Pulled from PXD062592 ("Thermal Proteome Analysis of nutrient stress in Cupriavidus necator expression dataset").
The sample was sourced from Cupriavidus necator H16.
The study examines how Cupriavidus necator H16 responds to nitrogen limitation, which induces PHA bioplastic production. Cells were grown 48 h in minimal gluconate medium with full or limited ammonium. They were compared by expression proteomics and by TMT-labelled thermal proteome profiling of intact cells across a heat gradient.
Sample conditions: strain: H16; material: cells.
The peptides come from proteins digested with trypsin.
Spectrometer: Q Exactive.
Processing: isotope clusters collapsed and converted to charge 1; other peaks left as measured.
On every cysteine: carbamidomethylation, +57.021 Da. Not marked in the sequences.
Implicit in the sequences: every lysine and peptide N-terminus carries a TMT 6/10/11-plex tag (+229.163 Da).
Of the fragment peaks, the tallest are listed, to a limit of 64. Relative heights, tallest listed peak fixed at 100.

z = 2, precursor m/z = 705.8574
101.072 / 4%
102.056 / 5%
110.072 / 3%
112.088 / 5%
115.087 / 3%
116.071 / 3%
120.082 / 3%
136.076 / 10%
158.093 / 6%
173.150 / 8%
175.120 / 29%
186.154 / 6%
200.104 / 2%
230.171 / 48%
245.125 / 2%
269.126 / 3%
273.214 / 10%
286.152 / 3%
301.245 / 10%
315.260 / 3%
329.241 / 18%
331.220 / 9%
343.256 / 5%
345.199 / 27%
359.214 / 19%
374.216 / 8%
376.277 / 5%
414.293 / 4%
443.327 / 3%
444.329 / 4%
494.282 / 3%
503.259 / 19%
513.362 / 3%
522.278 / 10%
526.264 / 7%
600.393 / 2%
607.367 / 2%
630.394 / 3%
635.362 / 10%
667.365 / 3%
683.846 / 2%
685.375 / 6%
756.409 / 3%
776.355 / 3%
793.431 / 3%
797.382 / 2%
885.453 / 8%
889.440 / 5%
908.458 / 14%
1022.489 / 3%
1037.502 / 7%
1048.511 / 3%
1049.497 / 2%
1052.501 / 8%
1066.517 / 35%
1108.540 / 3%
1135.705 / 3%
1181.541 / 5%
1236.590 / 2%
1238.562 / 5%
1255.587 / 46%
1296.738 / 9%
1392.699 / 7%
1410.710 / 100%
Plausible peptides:
1. DPATAAEYTSR (very high)
Error: +0.9 ppm
Share of listed intensity explained: 49%
Backbone bonds with an ion: 7 of 10
Source protein: Malic enzyme (NADP) (maeB, Q0KCX7)
Protein's organism: Cupriavidus necator
Precursor neutral mass: 1409.700 Da
Residues the ladder does not order: P2-T4, T9-S10
Ion assignments: 102.056 E immonium | 112.088 R-NH3 immonium | 136.076 Y immonium | 158.093 y1-NH3 | 175.120 y1 | 230.171 whole tag | 245.125 y2-NH3 | 345.199 b1 | 526.264 y4 | 667.365 b5-H2O | 685.375 b5 | 756.409 b6 | 797.382 y7 | 885.453 b7 | 1048.511 b8 | 1049.497 y10-NH3 | 1066.517 y10 | 1236.590 b10 | 1410.710 p